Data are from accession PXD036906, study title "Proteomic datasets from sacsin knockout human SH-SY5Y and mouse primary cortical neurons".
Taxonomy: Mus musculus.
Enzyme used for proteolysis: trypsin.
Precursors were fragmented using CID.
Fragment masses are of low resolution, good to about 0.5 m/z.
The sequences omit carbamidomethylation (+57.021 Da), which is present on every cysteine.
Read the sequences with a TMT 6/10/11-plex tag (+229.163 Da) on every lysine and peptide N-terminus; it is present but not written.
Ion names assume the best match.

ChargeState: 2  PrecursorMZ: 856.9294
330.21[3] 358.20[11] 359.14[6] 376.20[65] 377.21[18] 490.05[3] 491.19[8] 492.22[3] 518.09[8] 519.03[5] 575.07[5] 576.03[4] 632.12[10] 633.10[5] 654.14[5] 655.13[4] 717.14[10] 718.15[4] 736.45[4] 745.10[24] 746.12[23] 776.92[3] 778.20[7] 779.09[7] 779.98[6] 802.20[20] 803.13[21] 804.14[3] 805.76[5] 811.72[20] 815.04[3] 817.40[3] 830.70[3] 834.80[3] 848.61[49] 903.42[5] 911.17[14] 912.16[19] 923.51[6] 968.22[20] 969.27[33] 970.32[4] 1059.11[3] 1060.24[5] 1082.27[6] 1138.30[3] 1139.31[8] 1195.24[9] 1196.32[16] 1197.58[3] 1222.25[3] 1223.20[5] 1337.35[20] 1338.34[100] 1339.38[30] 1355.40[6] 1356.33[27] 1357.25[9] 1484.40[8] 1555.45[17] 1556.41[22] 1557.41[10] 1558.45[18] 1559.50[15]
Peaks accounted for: 376.20 -> y1 +K, 491.19 -> y2 +D, 654.14 -> y3 +Y, 911.17 -> y5 +PC, 968.22 -> y6 +G, 1138.30 -> y8 +GL, 1195.24 -> y9 +G, 1355.40 -> y10 +C, 518.09 -> b2 +QC, 575.07 -> b3 +G, 632.12 -> b4 +G, 745.10 -> b5 +L, 802.20 -> b6 +G, 1059.11 -> b8 +PC, 1222.25 -> b9 +Y, 1337.35 -> b10 +D, 1338.34 -> y10-NH3, 330.21 -> a1, 490.05 -> a2, 717.14 -> a5, 358.20 -> b1 or y1-H2O, 848.61 -> precursor-NH3^2, 377.21 -> y1 iso1, 492.22 -> y2 iso1, 633.10 -> b4 iso1, 1339.38 -> y10-NH3 iso1
Leading candidate: QCGGLGPCYDK
Match confidence: 0.99
PTMs: only the fixed ones | Theoretical neutral mass: 1711.8428 Da | Precursor error: +0.9 ppm | Explained intensity: 55% | Bonds covered: 9 of 10 | From protein: B-cell lymphoma/leukemia 11B (Bcl11b, Q99PV8) | Protein's organism: Mus musculus